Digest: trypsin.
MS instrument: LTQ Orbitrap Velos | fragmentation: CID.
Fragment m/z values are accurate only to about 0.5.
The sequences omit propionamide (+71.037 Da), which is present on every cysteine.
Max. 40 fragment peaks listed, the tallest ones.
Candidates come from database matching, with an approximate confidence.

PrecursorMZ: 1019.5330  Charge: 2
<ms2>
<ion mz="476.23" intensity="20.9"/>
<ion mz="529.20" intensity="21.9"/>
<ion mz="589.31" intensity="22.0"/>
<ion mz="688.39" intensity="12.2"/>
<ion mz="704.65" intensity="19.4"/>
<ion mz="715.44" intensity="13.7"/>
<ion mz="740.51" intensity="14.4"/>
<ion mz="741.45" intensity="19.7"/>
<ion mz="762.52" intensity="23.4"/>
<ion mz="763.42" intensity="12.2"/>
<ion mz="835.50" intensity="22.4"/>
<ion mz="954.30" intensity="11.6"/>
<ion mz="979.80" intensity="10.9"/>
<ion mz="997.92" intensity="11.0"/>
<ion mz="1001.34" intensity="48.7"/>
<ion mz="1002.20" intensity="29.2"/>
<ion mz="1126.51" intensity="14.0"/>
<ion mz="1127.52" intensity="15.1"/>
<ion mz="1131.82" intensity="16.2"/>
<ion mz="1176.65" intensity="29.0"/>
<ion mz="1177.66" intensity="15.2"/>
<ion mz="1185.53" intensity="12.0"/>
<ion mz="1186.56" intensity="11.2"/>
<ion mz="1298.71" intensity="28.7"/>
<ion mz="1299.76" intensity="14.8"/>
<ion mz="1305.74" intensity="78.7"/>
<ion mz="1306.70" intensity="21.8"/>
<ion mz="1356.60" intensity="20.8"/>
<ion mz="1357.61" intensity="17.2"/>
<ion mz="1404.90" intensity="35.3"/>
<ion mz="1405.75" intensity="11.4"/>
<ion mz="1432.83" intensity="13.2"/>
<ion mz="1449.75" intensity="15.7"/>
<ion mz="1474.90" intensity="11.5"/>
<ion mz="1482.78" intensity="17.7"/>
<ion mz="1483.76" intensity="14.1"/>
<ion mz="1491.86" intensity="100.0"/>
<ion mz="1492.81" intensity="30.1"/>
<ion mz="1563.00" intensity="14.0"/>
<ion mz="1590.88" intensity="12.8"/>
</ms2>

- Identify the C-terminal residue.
  Lysine, symbol K.

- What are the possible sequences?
  EGFNVSVENNLFVILDTK [very high]

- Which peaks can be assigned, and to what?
  476.23	y4
589.31	y5
688.39	y6
835.50	y7
1176.65	y10
1305.74	y11
1404.90	y12
1491.86	y13
1590.88	y14
1449.75	b13
529.20	b5-H2O
715.44	b7-H2O
1185.53	b11-H2O
1177.66	y10 iso1
1306.70	y11 iso1
1405.75	y12 iso1
1492.81	y13 iso1

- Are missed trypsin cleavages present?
  No missed sites.

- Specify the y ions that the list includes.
  y4, y5, y6, y7, y10, y11, y12, y13 and y14.

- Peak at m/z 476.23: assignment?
  Assignment for m/z 476.23: y4, i.e. the last 4 residues (LDTK), charge 1+.

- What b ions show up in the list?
  b13.